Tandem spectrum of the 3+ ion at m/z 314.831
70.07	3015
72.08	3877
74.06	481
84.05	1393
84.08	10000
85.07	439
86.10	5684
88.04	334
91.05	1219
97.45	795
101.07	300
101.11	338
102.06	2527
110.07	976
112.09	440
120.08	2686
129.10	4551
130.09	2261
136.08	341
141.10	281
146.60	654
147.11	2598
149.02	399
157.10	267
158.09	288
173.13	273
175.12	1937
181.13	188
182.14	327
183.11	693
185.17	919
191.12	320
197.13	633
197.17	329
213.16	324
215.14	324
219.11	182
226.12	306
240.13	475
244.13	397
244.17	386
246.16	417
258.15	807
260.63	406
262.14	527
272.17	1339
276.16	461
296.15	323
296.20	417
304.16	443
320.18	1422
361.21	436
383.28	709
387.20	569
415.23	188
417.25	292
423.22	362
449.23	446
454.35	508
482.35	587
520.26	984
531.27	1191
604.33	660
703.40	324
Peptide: LKMM[Oxidation]FEK
Est. probability: 50%
Other candidates: LKM[Oxidation]MFEK (30%); something else (20%)
The site of the modification is ambiguous.
Source protein: LIM domain and actin-binding protein 1 (Lima1, Q9ERG0) | Protein positions: 197-203 | Organism: Mus musculus | Measured neutral mass: 941.471 Da
Ions assigned, taking the likeliest candidate: y1 147.11; y1(2+) 74.06; y2 276.16; y3 423.22; b4 520.26; b4(2+) 260.63; y1-H2O 129.10; y1-NH3 130.09; y2-H2O 258.15; imm(E-H2O) 84.05; imm(K-NH3) 84.08; imm(L/I) 86.10; imm(K) 101.11; imm(E) 102.06; imm(F) 120.08

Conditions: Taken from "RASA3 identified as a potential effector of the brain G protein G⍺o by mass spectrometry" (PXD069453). The material is from Mus musculus. Recorded for this sample: material: whole brain lysate immunoprecipitate; treatment: anti-Gαo IP, GTPγS; dose: 100 µM nucleotide; extract: gel plug in-gel tryptic digest. Digestion enzyme: trypsin. Instrument = Q Exactive Plus; fragmentation = HCD.